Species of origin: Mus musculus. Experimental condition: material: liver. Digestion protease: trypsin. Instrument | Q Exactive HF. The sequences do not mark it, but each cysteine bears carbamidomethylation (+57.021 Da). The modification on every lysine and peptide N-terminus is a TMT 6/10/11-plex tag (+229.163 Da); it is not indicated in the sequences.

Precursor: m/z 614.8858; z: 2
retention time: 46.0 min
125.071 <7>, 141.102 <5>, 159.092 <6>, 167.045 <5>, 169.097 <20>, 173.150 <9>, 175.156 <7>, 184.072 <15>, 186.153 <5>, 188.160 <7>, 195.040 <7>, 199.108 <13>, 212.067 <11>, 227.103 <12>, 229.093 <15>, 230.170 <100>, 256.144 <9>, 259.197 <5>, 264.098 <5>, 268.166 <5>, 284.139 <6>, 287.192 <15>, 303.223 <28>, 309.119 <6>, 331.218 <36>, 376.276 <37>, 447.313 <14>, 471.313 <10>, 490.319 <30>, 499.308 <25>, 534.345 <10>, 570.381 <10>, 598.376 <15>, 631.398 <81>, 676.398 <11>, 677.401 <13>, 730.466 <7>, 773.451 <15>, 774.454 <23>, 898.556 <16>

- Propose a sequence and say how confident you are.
  TPAVPSAK [high]

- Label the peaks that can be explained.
  tag ion 230.170 | y_4 631.398 | y_1 376.276 | b_1 331.218 | a_1 303.223 | b_3 499.308 | int(PA) 169.097 | y_7 898.556 | b_4 598.376 | y_2 447.313 | a_4 570.381 | a_3 471.313 | y_3 534.345 | y_5 730.466 | int(PA-CO) 141.102 | int(PAV) 268.166

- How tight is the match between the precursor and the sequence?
  Calc. m/z 614.8869, error -1.8 ppm.